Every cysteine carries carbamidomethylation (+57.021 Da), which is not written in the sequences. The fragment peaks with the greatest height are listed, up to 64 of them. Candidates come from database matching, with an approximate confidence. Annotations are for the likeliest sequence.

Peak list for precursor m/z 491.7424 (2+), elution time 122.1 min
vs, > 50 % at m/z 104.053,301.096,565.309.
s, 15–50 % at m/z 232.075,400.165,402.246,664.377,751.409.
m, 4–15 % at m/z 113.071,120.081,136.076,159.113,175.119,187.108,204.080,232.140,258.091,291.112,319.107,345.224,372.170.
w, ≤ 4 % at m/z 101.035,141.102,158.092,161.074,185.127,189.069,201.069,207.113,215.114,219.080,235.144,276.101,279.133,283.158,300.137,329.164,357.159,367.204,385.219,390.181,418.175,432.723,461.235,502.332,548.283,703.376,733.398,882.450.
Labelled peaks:
101.035 b1
104.053 imm(M)
136.076 imm(Y)
158.092 y1-NH3
159.113 int SV-CO
175.119 y1
187.108 int SV
201.069 int MS-H2O
204.080 a2
215.114 y2-NH3
219.080 int MS
232.075 b2
232.140 y2
283.158 y5++
291.112 a3
301.096 b3-H2O
319.107 b3
345.224 y3
367.204 y7-H2O++
385.219 y4-NH3
390.181 a4
400.165 b4-H2O
402.246 y4
418.175 b4
432.723 y8-H2O++
548.283 y5-NH3
565.309 y5
664.377 y6
733.398 y7-H2O
751.409 y7
882.450 y8
Sequence: (carb)-GMSVYGLGR, 0.99
Mods: carbamylation on the N-terminus
Chemical formula: C41H67N13O13S
Monoisotopic mass: 981.4702 Da
Precursor error: +0.0 ppm
Cleavages seen: 8 of 8
Protein: Calponin-3 (CNN3, Q15417)
Protein positions: 257-265
Protein's organism: Homo sapiens
Precursor neutral mass: 981.470 Da

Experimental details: Sample species: Homo sapiens. The sample: material: cells; strain: 143B.TK- and its rho0 derivative (mixed); method: SILAC labelling, Q Exactive; silac mix: rho0 cells versus parental 143B.TK- cells. Digestion enzyme: trypsin. Fragmentation method: HCD.